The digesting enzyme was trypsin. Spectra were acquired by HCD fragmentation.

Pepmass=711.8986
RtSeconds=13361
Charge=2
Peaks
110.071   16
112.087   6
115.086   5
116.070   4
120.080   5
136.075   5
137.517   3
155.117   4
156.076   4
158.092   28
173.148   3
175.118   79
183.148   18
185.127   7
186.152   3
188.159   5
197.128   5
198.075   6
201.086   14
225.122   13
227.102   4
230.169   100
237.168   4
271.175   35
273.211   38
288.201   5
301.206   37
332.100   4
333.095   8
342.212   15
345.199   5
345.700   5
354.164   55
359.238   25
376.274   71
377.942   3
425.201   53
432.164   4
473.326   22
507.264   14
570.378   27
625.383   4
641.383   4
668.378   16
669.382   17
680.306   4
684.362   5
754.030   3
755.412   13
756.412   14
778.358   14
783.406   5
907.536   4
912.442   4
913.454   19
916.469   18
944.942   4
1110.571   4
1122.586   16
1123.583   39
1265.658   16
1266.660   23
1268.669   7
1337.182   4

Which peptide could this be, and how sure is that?
[+229.1629]-APIEDYEK[+229.1629] - 98%

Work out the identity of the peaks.
mz,ion
136.075,immonium Y
230.169,whole tag
273.211,a1
301.206,b1
376.274,y1
668.378,y3
755.412,b5
783.406,y4
912.442,y5
1122.586,y7

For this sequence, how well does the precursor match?
The theoretical value, m/z 711.8977, yields a relative error of +1.3 ppm.

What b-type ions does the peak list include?
b1 and b5.

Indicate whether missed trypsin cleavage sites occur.
No.